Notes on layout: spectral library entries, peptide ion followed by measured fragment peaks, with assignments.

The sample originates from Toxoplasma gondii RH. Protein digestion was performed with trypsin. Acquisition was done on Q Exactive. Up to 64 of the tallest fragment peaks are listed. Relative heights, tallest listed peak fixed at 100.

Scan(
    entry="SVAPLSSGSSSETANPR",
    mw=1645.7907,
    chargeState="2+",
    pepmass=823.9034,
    ions=[(129.10, 16), (130.09, 9), (136.08, 9), (159.11, 33, "a2"), (169.10, 9, "b2-H2O"), (171.11, 8, "int. VA"), (175.12, 22, "y1"), (183.15, 65, "int. PL-CO"), (187.11, 33, "b2"), (199.11, 24), (210.33, 11), (211.14, 40, "int. PL"), (227.10, 33), (234.02, 7), (246.16, 20), (258.15, 18, "b3"), (272.17, 20, "y2"), (280.16, 10, "int. PLS-H2O"), (298.18, 23, "int. PLS"), (310.14, 18), (328.15, 30), (558.30, 9, "y5"), (695.34, 37, "y14++"), (774.37, 19, "y7"), (802.38, 18), (861.40, 28, "y8"), (873.41, 23), (874.41, 36), (948.43, 20, "y9"), (1002.46, 24), (1003.46, 44), (1005.46, 52, "y10"), (1092.50, 45, "y11"), (1116.54, 19), (1161.51, 9, "y12-H2O"), (1179.52, 100, "y12"), (1216.59, 8), (1217.58, 23), (1292.60, 21, "y13"), (1389.65, 28, "y14"), (1443.69, 18, "y15-NH3"), (1444.67, 8)]
)
Confidence: almost certain, 99%